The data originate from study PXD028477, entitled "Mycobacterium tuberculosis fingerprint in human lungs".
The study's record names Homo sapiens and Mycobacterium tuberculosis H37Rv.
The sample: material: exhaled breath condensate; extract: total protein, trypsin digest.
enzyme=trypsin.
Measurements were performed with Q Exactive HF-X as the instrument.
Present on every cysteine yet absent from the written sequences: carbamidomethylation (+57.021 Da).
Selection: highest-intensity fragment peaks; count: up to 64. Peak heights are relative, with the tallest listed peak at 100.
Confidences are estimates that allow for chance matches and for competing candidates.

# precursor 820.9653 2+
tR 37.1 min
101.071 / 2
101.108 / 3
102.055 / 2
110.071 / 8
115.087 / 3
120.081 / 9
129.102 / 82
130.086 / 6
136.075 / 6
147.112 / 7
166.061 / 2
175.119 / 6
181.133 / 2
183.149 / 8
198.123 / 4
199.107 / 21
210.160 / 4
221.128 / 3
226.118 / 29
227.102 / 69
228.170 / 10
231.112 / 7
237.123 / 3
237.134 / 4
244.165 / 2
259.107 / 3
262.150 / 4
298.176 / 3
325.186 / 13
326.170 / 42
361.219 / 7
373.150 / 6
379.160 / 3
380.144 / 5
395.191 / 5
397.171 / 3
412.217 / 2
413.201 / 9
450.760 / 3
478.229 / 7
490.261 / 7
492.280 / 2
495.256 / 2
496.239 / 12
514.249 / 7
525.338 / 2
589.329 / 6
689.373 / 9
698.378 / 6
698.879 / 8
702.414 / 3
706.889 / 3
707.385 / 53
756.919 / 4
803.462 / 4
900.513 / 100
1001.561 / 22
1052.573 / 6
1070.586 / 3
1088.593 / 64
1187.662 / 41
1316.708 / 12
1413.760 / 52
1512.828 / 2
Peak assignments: [(175.119, "y1 +R"), (262.150, "y2 +S"), (361.219, "y3 +V"), (490.261, "y4 +E"), (589.329, "y5 +V"), (702.414, "y6 +L"), (803.462, "y7 +T"), (900.513, "y8 +P"), (450.760, "y8++"), (1001.561, "y9 +T"), (1088.593, "y10 +S"), (1187.662, "y11 +V"), (1316.708, "y12 +Q[Deamidated]"), (1413.760, "y13 +P"), (707.385, "y13++"), (1512.828, "y14 +V"), (756.919, "y14++"), (228.170, "b2 +KV"), (492.280, "y9-H2O++"), (1070.586, "y10-H2O"), (698.378, "y13-H2O++"), (210.160, "b2-H2O"), (101.108, "a1"), (199.107, "TP internal"), (227.102, "PQ[Deamidated] internal"), (326.170, "VPQ[Deamidated] internal"), (413.201, "PQ[Deamidated]VS internal"), (514.249, "PQ[Deamidated]VST internal"), (102.055, "imm(E)"), (698.879, "y13-H2O++ isotope")]
Best candidate: KVPQ[Deamidated]VSTPTLVEVSR
Confidence in the match: confident, 99%
Modifications: deamidation on Q4; Formula: C72H125N19O24; Precursor error: +1.0 ppm; Explained intensity: 68%; Cleavages seen: 14 of 14; Order not shown by the fragments: none